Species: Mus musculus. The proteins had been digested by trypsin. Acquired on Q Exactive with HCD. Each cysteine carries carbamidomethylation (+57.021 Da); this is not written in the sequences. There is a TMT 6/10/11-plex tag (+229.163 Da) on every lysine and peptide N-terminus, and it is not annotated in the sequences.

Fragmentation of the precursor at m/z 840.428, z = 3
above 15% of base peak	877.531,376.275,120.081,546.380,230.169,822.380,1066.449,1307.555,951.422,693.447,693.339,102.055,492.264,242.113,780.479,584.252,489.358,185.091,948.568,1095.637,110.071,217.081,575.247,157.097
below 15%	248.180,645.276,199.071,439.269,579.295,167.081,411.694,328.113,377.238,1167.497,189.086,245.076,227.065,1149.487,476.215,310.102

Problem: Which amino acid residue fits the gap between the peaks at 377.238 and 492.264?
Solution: A difference of 115.026 is observed; it matches aspartate (D), residue mass 115.027.

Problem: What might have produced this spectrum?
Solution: FDSNEEDTASVFAPSFGLK
Estimated confidence: very high, 99%

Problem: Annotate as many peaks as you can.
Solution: 102.055 -> imm E, 120.081 -> imm F, 157.097 -> PS-CO internal, 167.081 -> PS-H2O internal, 185.091 -> PS internal, 189.086 -> DT-CO internal, 199.071 -> DT-H2O internal, 217.081 -> DT internal, 227.065 -> ED-H2O internal, 230.169 -> whole tag, 245.076 -> ED internal, 376.275 -> y1, 377.238 -> b1, 439.269 -> y6²⁺, 489.358 -> y2, 492.264 -> b2, 546.380 -> y3, 579.295 -> b3, 693.339 -> b4, 693.447 -> y4, 780.479 -> y5, 822.380 -> b5, 877.531 -> y6, 948.568 -> y7, 951.422 -> b6, 1066.449 -> b7, 1095.637 -> y8, 1149.487 -> b8-H2O, 1167.497 -> b8, 1307.555 -> b10-H2O

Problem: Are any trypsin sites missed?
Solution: None present.

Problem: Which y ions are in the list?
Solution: y1, y2, y3, y4, y5, y6, y7 and y8.